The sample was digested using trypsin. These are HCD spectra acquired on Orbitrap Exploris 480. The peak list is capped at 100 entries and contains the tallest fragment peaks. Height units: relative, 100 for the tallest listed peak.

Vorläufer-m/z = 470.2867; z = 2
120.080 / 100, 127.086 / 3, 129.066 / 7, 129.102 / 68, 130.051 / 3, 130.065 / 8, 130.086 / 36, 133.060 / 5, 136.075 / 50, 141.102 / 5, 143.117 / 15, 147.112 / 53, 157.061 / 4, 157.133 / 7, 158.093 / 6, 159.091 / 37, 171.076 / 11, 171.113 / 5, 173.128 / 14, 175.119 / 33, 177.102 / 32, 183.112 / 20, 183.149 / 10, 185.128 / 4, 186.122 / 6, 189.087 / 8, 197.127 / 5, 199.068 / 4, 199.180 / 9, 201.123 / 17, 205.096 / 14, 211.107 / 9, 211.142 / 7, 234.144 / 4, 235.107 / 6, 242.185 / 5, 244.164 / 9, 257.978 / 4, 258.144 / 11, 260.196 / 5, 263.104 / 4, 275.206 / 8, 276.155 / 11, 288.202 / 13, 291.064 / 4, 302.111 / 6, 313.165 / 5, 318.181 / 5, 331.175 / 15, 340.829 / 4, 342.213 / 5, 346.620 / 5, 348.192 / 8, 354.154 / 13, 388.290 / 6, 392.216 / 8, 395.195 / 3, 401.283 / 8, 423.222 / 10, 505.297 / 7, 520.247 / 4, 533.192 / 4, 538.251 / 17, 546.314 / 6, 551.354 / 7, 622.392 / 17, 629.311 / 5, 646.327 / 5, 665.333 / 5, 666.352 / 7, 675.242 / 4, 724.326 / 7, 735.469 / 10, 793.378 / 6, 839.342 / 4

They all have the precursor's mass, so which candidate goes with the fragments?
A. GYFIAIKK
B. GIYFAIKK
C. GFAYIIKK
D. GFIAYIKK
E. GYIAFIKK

D fits best.

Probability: 0.99
Assigned peaks:
- 120.080: imm(F)
- 129.102: y1-H2O
- 130.086: y1-NH3
- 136.075: imm(Y)
- 147.112: y1
- 177.102: a2
- 205.096: b2
- 275.206: y2
- 318.181: b3
- 348.192: internal IAY
- 388.290: y3
- 551.354: y4
- 622.392: y5
- 735.469: y6